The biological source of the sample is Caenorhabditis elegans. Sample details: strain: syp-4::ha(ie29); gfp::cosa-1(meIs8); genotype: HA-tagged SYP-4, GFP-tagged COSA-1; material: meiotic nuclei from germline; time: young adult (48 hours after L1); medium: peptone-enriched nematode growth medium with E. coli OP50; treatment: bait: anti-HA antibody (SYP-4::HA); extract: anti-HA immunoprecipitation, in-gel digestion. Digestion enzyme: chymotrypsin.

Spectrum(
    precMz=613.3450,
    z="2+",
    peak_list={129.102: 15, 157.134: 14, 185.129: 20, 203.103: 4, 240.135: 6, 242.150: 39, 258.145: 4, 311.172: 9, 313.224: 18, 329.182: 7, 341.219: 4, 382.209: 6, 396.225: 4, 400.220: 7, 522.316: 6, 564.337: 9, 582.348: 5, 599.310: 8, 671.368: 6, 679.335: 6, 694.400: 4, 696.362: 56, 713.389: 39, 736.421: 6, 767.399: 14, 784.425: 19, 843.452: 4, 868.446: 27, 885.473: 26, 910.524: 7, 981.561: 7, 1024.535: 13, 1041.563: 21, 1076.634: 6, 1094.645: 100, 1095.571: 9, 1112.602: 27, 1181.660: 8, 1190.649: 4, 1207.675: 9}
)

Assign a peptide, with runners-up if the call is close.
IAGVTAPPGRRM
Confidence: very high

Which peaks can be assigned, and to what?
696.362 y6-NH3+, 242.150 b3+, 713.389 y6+, 1112.602 y11+, 868.446 y8-NH3+, 885.473 y8+, 1041.563 y10+, 185.129 b2+, 784.425 y7+, 313.224 a4+, 767.399 y7-NH3+, 157.134 a2+, 1024.535 y10-NH3+, 1095.571 y11-NH3+, 564.337 internal-PPGRR, 599.310 y5-NH3+, 329.182 internal-AGVT, 1076.634 b11+, 240.135 internal-GVT-H2O, 258.145 internal-GVT, 341.219 b4+

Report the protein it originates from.
Succinate--CoA ligase [ADP/GDP-forming] subunit alpha, mitochondrial (sucl-1, P53596), residues 264 to 275 (other genes whose proteins hold it: 1).